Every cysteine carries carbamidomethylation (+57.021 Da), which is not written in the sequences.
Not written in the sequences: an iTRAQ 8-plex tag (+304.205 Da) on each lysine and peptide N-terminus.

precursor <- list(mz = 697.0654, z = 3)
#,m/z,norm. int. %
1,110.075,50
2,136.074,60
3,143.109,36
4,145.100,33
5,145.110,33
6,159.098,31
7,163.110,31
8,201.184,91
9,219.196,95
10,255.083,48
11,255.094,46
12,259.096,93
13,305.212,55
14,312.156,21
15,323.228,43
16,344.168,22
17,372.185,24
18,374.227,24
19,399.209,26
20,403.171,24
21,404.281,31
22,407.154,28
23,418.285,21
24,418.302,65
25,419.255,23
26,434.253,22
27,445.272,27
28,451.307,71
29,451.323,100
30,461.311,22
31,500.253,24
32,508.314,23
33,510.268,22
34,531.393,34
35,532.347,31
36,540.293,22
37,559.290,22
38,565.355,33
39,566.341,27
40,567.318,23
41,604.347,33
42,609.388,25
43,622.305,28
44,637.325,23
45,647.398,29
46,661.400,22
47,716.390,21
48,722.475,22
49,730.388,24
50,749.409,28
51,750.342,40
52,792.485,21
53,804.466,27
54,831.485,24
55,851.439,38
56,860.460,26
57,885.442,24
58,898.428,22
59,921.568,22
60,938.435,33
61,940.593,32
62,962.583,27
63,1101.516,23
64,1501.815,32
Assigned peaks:
m/z 305.212: whole tag
m/z 404.281: b1
m/z 451.323: y1
m/z 604.347: b3-H2O
m/z 609.388: y3
m/z 722.475: y4
m/z 962.583: b6
Best candidate: VMSILNEEFLASK 90%
Molecular formula: C80[13C]14H157N21[15N]2O27S
Theoretical neutral mass: 2088.1750 Da
Intensity explained: 13%
Bond coverage: 5 of 12
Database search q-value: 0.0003
Precursor neutral mass: 2088.174 Da
Order not shown by the fragments: M2-N6, E7-F9, A11-S12

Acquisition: Origin (species): Arachis hypogaea. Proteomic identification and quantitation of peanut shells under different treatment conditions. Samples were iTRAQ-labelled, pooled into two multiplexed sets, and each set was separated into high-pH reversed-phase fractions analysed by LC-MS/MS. The digest was prepared with trypsin. Which instrument? TripleTOF 5600.